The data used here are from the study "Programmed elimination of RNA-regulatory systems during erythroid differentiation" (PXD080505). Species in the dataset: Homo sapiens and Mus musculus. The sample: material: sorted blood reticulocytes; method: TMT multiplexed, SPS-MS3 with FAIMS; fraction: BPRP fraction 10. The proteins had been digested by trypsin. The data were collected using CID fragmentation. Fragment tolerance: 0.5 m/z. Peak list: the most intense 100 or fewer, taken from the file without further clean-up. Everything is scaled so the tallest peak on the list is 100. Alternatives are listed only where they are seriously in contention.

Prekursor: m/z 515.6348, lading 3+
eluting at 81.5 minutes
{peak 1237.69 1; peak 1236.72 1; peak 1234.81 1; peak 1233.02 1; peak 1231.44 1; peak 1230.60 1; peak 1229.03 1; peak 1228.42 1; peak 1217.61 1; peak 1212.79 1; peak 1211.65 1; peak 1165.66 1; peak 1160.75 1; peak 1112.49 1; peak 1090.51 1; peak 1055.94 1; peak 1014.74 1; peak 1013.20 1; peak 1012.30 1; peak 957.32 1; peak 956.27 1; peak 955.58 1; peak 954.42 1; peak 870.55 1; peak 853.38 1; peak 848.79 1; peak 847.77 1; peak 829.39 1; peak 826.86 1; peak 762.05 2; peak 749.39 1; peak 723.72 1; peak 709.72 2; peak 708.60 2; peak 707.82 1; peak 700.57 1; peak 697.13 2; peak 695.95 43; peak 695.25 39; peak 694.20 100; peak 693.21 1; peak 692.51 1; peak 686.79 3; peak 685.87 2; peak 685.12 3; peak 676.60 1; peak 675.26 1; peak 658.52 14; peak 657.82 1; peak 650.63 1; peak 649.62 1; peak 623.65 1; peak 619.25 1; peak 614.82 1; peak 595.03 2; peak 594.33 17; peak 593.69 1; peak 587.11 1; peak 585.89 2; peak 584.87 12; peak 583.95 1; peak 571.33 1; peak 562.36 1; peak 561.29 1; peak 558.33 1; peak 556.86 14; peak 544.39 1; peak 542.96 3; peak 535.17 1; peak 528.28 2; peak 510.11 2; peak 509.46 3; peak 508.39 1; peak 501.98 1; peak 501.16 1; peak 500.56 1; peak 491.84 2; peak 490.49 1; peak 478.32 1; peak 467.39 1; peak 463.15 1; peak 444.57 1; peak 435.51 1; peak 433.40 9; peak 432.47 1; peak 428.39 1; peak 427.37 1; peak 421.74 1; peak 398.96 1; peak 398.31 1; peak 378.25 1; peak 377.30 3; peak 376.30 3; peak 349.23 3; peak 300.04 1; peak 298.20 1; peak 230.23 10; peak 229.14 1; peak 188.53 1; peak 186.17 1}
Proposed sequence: [TMT6plex]-FLAMGVLEGK[TMT6plex] with a sodium ion in place of a proton (+21.982 Da) (unlocalised) - low, 40%
Peaks accounted for: 556.86 b8²⁺, 584.87 y9²⁺, 433.40 y2, 376.30 y1, 528.28 y8²⁺